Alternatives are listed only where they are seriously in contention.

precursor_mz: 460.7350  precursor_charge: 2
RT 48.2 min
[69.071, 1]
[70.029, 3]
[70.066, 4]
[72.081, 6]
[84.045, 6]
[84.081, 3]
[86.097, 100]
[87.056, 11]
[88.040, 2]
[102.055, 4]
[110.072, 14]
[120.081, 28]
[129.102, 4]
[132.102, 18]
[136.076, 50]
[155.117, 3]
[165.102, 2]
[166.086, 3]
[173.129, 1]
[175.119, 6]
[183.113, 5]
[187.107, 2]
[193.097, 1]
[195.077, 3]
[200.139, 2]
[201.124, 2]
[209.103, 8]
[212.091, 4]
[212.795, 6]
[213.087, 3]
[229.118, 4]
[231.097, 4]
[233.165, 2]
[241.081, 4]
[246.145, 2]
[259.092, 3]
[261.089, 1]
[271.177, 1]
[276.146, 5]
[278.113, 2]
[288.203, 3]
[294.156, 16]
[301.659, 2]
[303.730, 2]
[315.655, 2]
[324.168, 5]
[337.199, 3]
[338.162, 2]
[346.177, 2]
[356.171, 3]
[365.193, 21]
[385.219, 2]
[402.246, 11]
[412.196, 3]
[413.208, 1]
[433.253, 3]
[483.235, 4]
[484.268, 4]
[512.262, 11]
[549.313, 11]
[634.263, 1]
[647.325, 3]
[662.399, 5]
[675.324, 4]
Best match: GVHAFYNL, very likely
Elemental formula: C44H61N11O11 | Theoretical neutral mass: 919.4552 Da | Share of listed intensity explained: 70% | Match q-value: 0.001 | Protein match: Enolase (eno, A0A3F3HFR4) | Precursor neutral mass: 919.455 Da | Order not shown by the fragments: G1-H3
Fragment assignments: y1 +L = 132.102 | y2 +N = 246.145 | b3 +GVH = 294.156 | b4 +A = 365.193 | b5 +F = 512.262 | b6 +Y = 675.324 | b6²⁺ = 338.162 | y2-NH3 = 229.118 | b3-H2O = 276.146 | a2 = 129.102 | a4 = 337.199 | a5 = 484.268 | a6 = 647.325 | internal HA = 209.103 | internal YN = 278.113 | internal HAF = 356.171 | imm(V) = 72.081 | imm(L/I) = 86.097 | imm(N) = 87.056 | imm(H) = 110.072 | imm(F) = 120.081 | imm(Y) = 136.076

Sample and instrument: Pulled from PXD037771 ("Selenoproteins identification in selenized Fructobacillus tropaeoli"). The origin of the sample is Fructobacillus tropaeoli. The peptides come from proteins digested with trypsin. Instrument = Q Exactive HF; fragmentation = HCD.